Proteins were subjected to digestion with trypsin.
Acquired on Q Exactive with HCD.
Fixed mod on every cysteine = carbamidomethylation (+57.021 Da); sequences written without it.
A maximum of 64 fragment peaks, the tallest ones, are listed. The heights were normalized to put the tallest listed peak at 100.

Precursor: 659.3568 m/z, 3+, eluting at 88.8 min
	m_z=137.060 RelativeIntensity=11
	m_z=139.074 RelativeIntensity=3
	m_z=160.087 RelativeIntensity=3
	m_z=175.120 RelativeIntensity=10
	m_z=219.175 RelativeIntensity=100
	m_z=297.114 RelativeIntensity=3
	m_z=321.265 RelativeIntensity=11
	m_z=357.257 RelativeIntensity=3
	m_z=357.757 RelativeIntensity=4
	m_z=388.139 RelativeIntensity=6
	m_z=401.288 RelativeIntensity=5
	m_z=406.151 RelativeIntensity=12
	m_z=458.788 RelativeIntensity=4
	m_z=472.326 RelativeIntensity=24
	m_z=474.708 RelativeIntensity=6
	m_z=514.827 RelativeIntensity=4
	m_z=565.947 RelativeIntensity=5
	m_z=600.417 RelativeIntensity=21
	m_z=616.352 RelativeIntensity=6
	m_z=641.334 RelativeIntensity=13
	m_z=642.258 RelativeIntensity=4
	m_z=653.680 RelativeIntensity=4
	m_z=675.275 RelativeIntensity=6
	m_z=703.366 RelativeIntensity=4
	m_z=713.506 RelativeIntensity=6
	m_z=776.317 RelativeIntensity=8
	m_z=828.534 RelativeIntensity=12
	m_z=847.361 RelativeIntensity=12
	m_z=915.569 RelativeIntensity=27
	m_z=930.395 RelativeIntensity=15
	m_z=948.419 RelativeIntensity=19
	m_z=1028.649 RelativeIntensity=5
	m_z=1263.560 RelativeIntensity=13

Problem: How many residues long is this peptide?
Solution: It has 17 residues.

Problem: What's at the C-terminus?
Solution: Arginine (R).

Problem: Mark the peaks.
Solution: y1 175.120 | y6^2 357.257 | y3 401.288 | y4 472.326 | b8^2 474.708 | y9^2 514.827 | y5 600.417 | precursor-17^3 653.680 | b5 675.275 | y6 713.506 | b6 776.317 | y7 828.534 | b7 847.361 | y8 915.569 | b8-18 930.395 | y9 1028.649 | b11 1263.560

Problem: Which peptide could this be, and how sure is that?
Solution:
  [-17.0265]-QRDYETATLSDIKALIR 0.99

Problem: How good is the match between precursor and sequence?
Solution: By calculation the m/z is 659.3531, which means an error of +5.6 ppm.